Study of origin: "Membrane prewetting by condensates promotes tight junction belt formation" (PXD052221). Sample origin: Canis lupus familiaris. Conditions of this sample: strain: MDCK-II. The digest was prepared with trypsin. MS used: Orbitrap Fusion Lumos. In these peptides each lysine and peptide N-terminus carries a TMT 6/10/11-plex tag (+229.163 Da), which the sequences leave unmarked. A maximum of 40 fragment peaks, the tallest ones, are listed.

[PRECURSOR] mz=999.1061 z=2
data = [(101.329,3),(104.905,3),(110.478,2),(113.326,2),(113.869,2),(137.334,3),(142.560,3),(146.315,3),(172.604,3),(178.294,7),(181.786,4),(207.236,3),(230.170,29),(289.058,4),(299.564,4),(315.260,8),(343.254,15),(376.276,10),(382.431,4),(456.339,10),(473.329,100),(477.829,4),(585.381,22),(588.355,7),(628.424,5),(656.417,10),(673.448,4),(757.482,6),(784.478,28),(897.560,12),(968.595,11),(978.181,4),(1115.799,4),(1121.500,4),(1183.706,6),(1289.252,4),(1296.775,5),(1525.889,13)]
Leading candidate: LLEAQIATGGIIDPK
Certainty: confident
Modified residues: only the fixed ones
Molecular formula: C85[13C]8H159N19[15N]2O26
Mass error: +0.1 ppm
Precursor neutral mass: 1996.198 Da
Order not fixed by the main ion series: T8-I11
Explained peaks:
376.276 y1+ +K
473.329 y2+ +P
588.355 y3+ +D
343.254 b1+ +L
456.339 b2+ +L
585.381 b3+ +E
656.417 b4+ +A
784.478 b5+ +Q
897.560 b6+ +I
968.595 b7+ +A
1296.775 b11+
315.260 a1+
628.424 a4+
230.170 tag ion